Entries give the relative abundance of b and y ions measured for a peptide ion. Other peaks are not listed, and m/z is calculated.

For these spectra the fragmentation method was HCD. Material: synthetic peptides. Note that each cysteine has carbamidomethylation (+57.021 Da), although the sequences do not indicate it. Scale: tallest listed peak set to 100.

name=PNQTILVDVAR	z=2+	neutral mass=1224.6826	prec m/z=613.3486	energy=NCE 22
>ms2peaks
175.119;4 y1
212.103;41 b2
246.156;6 y2
340.162;42 b3
345.224;18 y3
441.209;30 b4
460.251;28 y4
507.801;5 y9²⁺
554.293;38 b5
559.320;40 y5
564.822;14 y10²⁺
667.377;20 b6
672.404;100 y6
766.446;12 b7
785.488;44 y7
881.473;10 b8
886.536;55 y8
980.541;3 b9
1014.594;54 y9
1051.578;2 b10
1128.637;16 y10
$$$$

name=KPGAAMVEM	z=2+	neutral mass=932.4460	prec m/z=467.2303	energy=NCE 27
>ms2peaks
150.058;82 y1
226.155;2 b2
278.649;2 b6²⁺
279.101;12 y2
328.183;2 b7²⁺
354.214;2 b4
378.169;2 y3
392.705;3 b8²⁺
425.251;7 b5
556.291;53 b6
655.360;100 b7
784.402;98 b8
$$$$

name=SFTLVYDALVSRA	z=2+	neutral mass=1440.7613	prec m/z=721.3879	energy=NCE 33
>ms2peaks
235.108;28 b2
246.156;4 y2
333.188;13 y3
336.155;44 b3
432.257;14 y4
449.239;13 b4
545.341;12 y5
548.308;4 b5
616.378;37 y6
731.405;30 y7
894.468;100 y8
993.536;52 y9
1106.620;18 y10
1207.668;14 y11
$$$$

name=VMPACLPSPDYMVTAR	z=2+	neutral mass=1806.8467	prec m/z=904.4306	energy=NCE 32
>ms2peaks
175.119;3 y1
231.116;3 b2
347.204;2 y3
476.731;1 y8²⁺
568.774;3 y10²⁺
672.321;1 b6
740.376;10 y6
789.376;5 y14²⁺
952.456;10 y8
953.458;1 b9
1039.488;6 y9
1136.541;100 y10
1249.625;12 y11
1409.655;7 y12
1480.692;3 y13
1577.745;4 y14
$$$$

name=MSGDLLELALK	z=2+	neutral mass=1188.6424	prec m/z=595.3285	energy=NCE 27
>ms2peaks
147.113;9 y1
219.080;48 b2
260.197;9 y2
276.101;3 b3
331.234;10 y3
391.128;17 b4
444.318;12 y4
504.212;7 b5
529.808;3 y10²⁺
573.361;26 y5
617.296;3 b6
686.445;44 y6
746.339;2 b7
799.529;23 y7
859.423;1 b8
914.556;13 y8
930.460;2 b9
971.577;91 y9
1058.609;100 y10
$$$$

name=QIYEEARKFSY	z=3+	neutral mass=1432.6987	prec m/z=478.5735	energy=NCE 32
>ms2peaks
182.081;40 y1
242.150;2 b2
269.113;24 y2
386.211;21 y6²⁺
445.722;2 b7²⁺
450.732;27 y7²⁺
515.254;65 y8²⁺
544.277;2 y4
583.304;3 b9²⁺
596.785;100 y9²⁺
626.820;21 b10²⁺
653.327;3 y10²⁺
700.378;7 y5
771.415;17 y6
900.457;34 y7
1029.500;24 y8
1192.563;3 y9
$$$$

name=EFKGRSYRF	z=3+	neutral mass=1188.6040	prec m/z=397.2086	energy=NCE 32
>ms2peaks
166.086;28 y1
277.118;2 b2
322.187;5 y2
364.696;4 y5²⁺
393.206;100 y6²⁺
457.254;76 y7²⁺
485.251;6 y3
512.770;7 b8²⁺
530.788;22 y8²⁺
572.283;12 y4
$$$$

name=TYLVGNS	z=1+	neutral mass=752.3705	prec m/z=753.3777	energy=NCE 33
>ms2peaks
220.093;9 y2
265.118;100 b2
277.114;6 y3
376.183;10 y4
378.202;65 b3
477.271;4 b4
489.267;4 y5
534.292;2 b5
$$$$